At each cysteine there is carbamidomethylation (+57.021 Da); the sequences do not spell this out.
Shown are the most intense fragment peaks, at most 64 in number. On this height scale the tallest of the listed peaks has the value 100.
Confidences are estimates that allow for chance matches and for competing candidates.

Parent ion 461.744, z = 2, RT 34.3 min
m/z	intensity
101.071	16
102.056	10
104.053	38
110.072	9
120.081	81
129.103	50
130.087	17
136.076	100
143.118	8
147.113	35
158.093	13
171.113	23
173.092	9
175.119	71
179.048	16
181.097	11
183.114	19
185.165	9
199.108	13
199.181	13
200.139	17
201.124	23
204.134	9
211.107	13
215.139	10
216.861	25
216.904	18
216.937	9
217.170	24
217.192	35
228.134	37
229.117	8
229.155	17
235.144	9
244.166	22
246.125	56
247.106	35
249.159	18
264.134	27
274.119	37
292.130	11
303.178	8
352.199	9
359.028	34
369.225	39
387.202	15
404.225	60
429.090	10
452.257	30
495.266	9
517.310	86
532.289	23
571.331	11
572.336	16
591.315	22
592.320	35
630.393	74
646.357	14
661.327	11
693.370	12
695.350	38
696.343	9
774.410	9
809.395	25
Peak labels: 175.119 is y1 +R, 369.225 is y3 +PP, 532.289 is y4 +Y, 695.350 is y5 +Y, 809.395 is y6 +N, 228.134 is b2 +IN, 158.093 is y1-NH3, 352.199 is y3-NH3, 211.107 is b2-NH3, 200.139 is a2, 136.076 is imm(Y)
Possible sequences:
1. INYYPPR (confidence 0.99)
Modified residues: none
Calculated monoisotopic mass: 921.4709 Da
Intensity explained: 24%
Cleavages seen: 5 of 6
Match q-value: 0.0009
Residues whose order the peaks leave open: none

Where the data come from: The proteins were cleaved with trypsin. Fragmentation technique: HCD.